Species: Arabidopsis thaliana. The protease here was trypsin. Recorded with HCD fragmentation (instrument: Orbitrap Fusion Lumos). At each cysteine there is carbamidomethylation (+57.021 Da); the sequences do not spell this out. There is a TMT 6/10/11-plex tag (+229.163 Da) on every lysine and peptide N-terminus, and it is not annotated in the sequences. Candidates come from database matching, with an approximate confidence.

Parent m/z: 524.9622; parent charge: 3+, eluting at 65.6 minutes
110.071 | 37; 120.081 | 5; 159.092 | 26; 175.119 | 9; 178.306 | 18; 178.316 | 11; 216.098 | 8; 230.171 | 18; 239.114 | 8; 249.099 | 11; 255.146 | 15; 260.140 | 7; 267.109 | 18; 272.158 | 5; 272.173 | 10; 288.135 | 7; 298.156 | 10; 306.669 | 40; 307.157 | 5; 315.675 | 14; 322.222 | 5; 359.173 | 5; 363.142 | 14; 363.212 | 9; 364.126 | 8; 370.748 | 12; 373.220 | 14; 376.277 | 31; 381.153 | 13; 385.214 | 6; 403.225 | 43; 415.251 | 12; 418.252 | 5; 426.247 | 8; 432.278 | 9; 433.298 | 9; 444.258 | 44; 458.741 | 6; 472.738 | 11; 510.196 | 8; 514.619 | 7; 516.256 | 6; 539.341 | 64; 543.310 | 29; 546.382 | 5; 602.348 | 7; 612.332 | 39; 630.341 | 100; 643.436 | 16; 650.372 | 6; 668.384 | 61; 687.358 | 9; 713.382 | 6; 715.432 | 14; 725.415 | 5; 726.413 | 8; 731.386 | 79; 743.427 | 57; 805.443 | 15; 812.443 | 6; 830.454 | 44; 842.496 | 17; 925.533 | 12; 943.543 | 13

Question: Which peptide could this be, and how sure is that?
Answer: GQQSLVTWATPR
Certainty: confident
Close rivals: none

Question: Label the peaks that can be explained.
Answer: 159.092 (Imm-W), 175.119 (y1), 216.098 (internal QS), 230.171 (cleaved tag), 255.146 (y2-NH3), 260.140 (internal TW-CO), 272.173 (y2), 288.135 (internal TW), 306.669 (y5-H2O^2), 307.157 (y5-NH3^2), 315.675 (y5^2), 359.173 (internal TWA), 373.220 (y3), 415.251 (b2), 426.247 (y4-H2O), 444.258 (y4), 543.310 (b3), 602.348 (a4), 612.332 (b4-H2O), 630.341 (b4), 715.432 (a5), 725.415 (b5-H2O), 731.386 (y6), 743.427 (b5), 812.443 (y7-H2O), 830.454 (y7), 842.496 (b6), 925.533 (b7-H2O), 943.543 (b7)

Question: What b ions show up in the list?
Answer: b2, b3, b4, b5, b6 and b7.

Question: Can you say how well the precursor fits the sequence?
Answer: The calculated value is m/z 524.9614, and the resulting error is +1.6 ppm.

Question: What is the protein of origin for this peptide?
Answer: PTI1-like tyrosine-protein kinase 1 (PTI11, Q8H1G6), residues 284 to 295; number of other genes with the same peptide: 10.